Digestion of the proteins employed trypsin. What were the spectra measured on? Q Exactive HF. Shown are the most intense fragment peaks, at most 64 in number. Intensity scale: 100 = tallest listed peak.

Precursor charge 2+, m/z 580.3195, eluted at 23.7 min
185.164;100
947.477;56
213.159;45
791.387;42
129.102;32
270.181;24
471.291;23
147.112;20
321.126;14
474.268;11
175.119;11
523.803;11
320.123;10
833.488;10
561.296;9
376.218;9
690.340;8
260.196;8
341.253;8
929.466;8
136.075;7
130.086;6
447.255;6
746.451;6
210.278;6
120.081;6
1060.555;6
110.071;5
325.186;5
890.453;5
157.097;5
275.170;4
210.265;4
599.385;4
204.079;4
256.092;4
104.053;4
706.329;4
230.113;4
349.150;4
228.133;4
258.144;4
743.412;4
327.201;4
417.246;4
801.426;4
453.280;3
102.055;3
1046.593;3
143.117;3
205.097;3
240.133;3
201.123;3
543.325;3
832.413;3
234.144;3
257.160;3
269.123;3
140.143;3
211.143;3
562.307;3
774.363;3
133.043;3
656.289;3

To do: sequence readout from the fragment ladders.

A neutral mass of 1158.624 Da follows from the precursor at m/z 580.3195 with charge 2+.

y ladder (C-terminus first), start = water + proton (19.018):
y1 147.112: +128.094 = K
y2 275.170: +128.058 = Q
y3 376.218: +101.048 = T
y4 447.255: +71.037 = A
y5 561.296: +114.041 = N
y6 690.340: +129.044 = E
y7 791.387: +101.047 = T
y8 890.453: +99.066 = V
y9 947.477: +57.024 = G
y10 1060.555: +113.078 = L/I
Delta (MH+ - last y): 99.08 = V

b ions, from the N-terminus, starting at a proton (1.007):
b2 213.159: +212.152 = a mass that would fit L/I + V
b3 270.181: +57.022 = G

This spectrum was matched to VLGVTENATQK, which has a computed mass of 1158.624 Da. The masses do not tell L from I, so that choice is not read from the ladders.

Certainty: confident
Fragment ions: {"a2+": 185.164, "y9+": 947.477, "b2+": 213.159, "y7+": 791.387, "y1-H2O+": 129.102, "b3+": 270.181, "y1+": 147.112, "y5+": 561.296, "y3+": 376.218, "y6+": 690.340, "y9-H2O+": 929.466, "y1-NH3+": 130.086, "y4+": 447.255, "y10+": 1060.555, "y8+": 890.453, "int. GV": 157.097, "y2+": 275.170, "int. TQ": 230.113, "y2-NH3+": 258.144, "imm(E)": 102.055, "int. VT": 201.123, "y2-H2O+": 257.160, "y7-NH3+": 774.363}
Probable second peptide in the scan: IVNSFKPGAVK (2+), giving b3+ 327.201, y5+ 471.291, y6+ 599.385, y7+ 746.451, y8+ 833.488, y10+ 1046.593